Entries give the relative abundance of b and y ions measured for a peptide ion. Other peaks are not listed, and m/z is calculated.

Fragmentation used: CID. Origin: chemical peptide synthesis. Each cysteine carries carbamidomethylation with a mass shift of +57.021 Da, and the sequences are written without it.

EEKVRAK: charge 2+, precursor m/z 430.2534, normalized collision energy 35
147.113 | 60 y1;
218.150 | 30 y2;
243.632 | 10 b4^2;
259.092 | 50 b2;
301.211 | 290 y5^2;
321.682 | 20 b5^2;
357.201 | 999 b6^2;
365.732 | 370 y6^2;
374.251 | 190 y3;
387.187 | 70 b3;
473.319 | 260 y4;
486.256 | 60 b4;
601.414 | 180 y5;
642.357 | 20 b5;
713.394 | 390 b6;
730.457 | 20 y6

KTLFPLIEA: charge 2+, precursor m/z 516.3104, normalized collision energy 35
219.098 | 180 y2;
230.150 | 10 b2;
332.182 | 90 y3;
343.234 | 70 b3;
407.265 | 160 b7^2;
445.266 | 10 y4;
471.787 | 999 b8^2;
490.302 | 519 b4;
542.318 | 440 y5;
587.355 | 10 b5;
689.387 | 70 y6;
700.439 | 170 b6;
802.471 | 20 y7;
813.523 | 869 b7;
903.519 | 10 y8;
942.566 | 140 b8

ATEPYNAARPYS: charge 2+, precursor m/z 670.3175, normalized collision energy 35
269.113 | 30 y2;
302.135 | 40 b3;
366.166 | 490 y3;
389.696 | 20 y7^2;
399.187 | 20 b4;
487.738 | 20 b9^2;
519.754 | 659 y9^2;
522.267 | 250 y4;
536.265 | 50 b10^2;
562.251 | 50 b5;
584.275 | 330 y10^2;
593.304 | 280 y5;
617.796 | 350 b11^2;
634.799 | 90 y11^2;
664.341 | 70 y6;
747.331 | 80 b7;
778.384 | 130 y7;
818.368 | 90 b8;
941.448 | 30 y8;
974.469 | 999 b9;
1038.500 | 699 y9;
1071.522 | 10 b10;
1167.543 | 30 y10

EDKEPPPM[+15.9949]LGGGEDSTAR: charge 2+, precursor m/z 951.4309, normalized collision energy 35
373.172 | 29 b3;
434.236 | 118 y4;
502.214 | 206 b4;
549.263 | 29 y5;
584.271 | 15 b11^2;
599.267 | 15 b5;
603.775 | 73 y12^2;
652.301 | 118 y13^2;
678.305 | 29 y6;
700.827 | 999 y14^2;
735.327 | 44 y7;
765.349 | 59 y15^2;
792.348 | 59 y8;
793.373 | 15 b7;
828.857 | 44 b16^2;
829.396 | 323 y16^2;
849.370 | 162 y9;
864.375 | 29 b17^2;
886.910 | 118 y17^2;
962.454 | 44 y10;
1109.489 | 15 y11;
1206.542 | 88 y12;
1224.557 | 29 b12;
1303.595 | 132 y13;
1353.599 | 15 b13;
1400.647 | 970 y14;
1468.626 | 118 b14;
1529.690 | 59 y15;
1727.743 | 15 b17

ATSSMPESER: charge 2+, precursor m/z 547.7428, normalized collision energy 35
173.092 | 20 b2;
304.162 | 10 y2;
309.148 | 10 y5^2;
347.156 | 10 b4;
374.668 | 20 y6^2;
391.194 | 20 y3;
461.700 | 120 y8^2;
478.197 | 240 b5;
512.224 | 30 y9^2;
520.236 | 40 y4;
617.289 | 999 y5;
748.329 | 100 y6;
835.361 | 90 y7;
922.393 | 150 y8

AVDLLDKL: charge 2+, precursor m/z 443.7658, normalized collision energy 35
132.102 | 60 y1;
171.113 | 260 b2;
260.197 | 60 y2;
286.140 | 130 b3;
375.224 | 210 y3;
378.219 | 80 b7^2;
399.224 | 180 b4;
408.247 | 20 y7^2;
488.308 | 290 y4;
512.308 | 200 b5;
601.392 | 140 y5;
627.335 | 90 b6;
716.419 | 999 y6;
755.430 | 490 b7

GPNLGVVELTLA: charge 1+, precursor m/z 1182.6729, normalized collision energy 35
538.298 | 35 b6;
637.367 | 46 b7;
766.409 | 70 b8;
879.493 | 186 b9;
980.541 | 325 b10;
1093.625 | 999 b11

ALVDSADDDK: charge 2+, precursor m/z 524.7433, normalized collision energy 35
185.128 | 240 b2;
262.140 | 50 y2;
284.197 | 130 b3;
377.167 | 40 y3;
399.224 | 80 b4;
432.683 | 250 y8^2;
486.256 | 70 b5;
489.225 | 70 y9^2;
492.194 | 140 y4;
557.293 | 30 b6;
563.231 | 90 y5;
650.263 | 170 y6;
672.320 | 30 b7;
765.290 | 659 y7;
787.347 | 110 b8;
864.358 | 999 y8;
902.374 | 40 b9

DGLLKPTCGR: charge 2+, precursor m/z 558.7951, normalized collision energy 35
286.140 | 330 b3;
359.687 | 70 y6^2;
399.224 | 80 b4;
416.229 | 70 y7^2;
472.771 | 20 y8^2;
493.219 | 20 y4;
501.282 | 679 y9^2;
527.319 | 20 b5;
590.271 | 999 y5;
718.366 | 270 y6;
831.451 | 80 y7

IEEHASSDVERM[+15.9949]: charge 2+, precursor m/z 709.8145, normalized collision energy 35
243.134 | 50 b2;
322.154 | 100 y2;
372.177 | 17 b3;
377.672 | 33 b7^2;
451.197 | 100 y3;
509.235 | 233 b4;
524.230 | 566 y9^2;
550.265 | 350 y4;
580.273 | 999 b5;
588.751 | 483 y10^2;
627.291 | 450 b11^2;
653.272 | 133 y11^2;
665.292 | 117 y5;
667.305 | 133 b6;
752.324 | 250 y6;
754.337 | 33 b7;
839.356 | 899 y7;
869.364 | 250 b8;
910.393 | 666 y8;
968.432 | 83 b9;
1047.452 | 133 y9;
1097.475 | 100 b10;
1176.495 | 67 y10;
1253.576 | 33 b11

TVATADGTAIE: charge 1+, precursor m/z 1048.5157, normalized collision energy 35
444.245 | 23 b5;
559.272 | 114 b6;
605.278 | 91 y6;
616.294 | 68 b7;
676.315 | 68 y7;
717.341 | 136 b8;
777.362 | 136 y8;
788.378 | 477 b9;
848.400 | 227 y9;
901.463 | 999 b10

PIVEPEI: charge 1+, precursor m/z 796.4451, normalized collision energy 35
261.145 | 30 y2;
310.213 | 140 b3;
358.197 | 609 y3;
439.255 | 999 b4;
487.240 | 110 y4;
536.308 | 60 b5;
586.308 | 50 y5;
665.350 | 260 b6